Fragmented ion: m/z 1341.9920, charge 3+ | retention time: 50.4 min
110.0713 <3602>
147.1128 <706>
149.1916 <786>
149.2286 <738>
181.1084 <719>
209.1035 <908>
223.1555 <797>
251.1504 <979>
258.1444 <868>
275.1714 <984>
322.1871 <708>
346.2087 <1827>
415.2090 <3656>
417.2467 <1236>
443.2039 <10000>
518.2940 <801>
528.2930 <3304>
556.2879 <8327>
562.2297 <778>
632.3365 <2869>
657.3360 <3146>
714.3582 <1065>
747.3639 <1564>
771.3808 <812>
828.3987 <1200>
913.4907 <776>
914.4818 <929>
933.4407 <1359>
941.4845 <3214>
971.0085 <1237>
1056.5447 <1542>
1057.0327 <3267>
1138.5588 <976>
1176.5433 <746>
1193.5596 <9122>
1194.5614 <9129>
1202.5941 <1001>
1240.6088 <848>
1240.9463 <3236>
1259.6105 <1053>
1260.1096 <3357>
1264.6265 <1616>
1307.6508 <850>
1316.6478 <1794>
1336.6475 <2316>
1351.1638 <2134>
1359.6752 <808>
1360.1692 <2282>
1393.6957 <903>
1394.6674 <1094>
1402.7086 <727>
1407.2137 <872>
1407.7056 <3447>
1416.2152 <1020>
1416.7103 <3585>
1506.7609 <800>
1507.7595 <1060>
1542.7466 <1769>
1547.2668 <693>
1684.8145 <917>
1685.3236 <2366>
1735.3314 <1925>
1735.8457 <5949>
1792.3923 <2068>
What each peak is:
  147.11 y1
  275.17 y2
  346.21 y3
  417.25 y4
  518.29 y5
  632.34 y6
  747.36 y7
  933.44 y8
  1193.56 y10
  1506.76 y13
  443.20 b4
  556.29 b5
  657.34 b6
  714.36 b7
  771.38 b8
  828.40 b9
  941.48 b10
  1259.61 b24(2+)
  1416.22 b27(2+)
  258.14 y2-17
  1176.54 y10-17
  415.21 a4
  528.29 a5
  913.49 a10
  181.11 internal AH-28
  209.10 internal AH
  223.16 internal HI-28
  251.15 internal HI
  322.19 internal AHI
  562.23 internal PYWD
  110.07 Imm-H
  1194.56 y10+i
  1507.76 y13+i
Leading candidate: AYAHITGGGLPENLERFLGDYGADLSIPYWDNTAAQK [secure, 99%]
Bond coverage: 17 of 36; Protein: Phosphoribosylformylglycinamidine cyclo-ligase (Amuc_0457, B2UNI3); Residues: 239-275; Measured neutral mass: 4022.954 Da; Order not fixed by the main ion series: A1-H4, P11-D24, L25-I27, P28-Y29

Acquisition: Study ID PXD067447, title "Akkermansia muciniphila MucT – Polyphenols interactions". The sample was sourced from Akkermansia muciniphila ATCC BAA-835. The sample: strain: MucT (ATCC BAA-835); material: cells; medium: basal medium; treatment: vehicle control; time: 12 h. The protease used was trypsin. Tandem mass spectra were obtained on Orbitrap Exploris 480 by means of HCD fragmentation.